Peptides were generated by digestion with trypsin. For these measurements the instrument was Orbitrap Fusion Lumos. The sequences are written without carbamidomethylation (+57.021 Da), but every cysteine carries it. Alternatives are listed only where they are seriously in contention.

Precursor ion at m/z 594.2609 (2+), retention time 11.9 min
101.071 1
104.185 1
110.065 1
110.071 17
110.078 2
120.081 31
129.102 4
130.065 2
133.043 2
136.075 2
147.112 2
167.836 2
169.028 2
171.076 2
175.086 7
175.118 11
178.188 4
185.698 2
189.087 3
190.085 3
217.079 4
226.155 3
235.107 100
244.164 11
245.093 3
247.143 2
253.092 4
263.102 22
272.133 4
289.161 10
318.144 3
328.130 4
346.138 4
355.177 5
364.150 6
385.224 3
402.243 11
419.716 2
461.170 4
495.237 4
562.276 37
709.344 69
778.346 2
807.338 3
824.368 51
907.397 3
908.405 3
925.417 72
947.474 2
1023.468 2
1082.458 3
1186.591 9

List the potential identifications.
* DFTDFCINR (secure)

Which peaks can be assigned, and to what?
120.081	imm F
133.043	imm C(cam)
175.118	y1
189.087	int TD-CO
217.079	int TD
235.107	a2
245.093	b2-H2O
263.102	b2
272.133	y2-NH3
289.161	y2
346.138	b3-H2O
355.177	y5++
364.150	b3
402.243	y3
461.170	b4-H2O
562.276	y4
709.344	y5
807.338	y6-NH3
824.368	y6
925.417	y7

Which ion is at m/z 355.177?
The peak at m/z 355.177 is assigned to y5++, which represents the last 5 residues (FCINR), charge 2+.

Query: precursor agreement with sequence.
A theoretical m/z of 594.2611 puts the error at -0.4 ppm.

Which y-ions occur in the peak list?
y1, y2, y3, y4, y5, y6 and y7.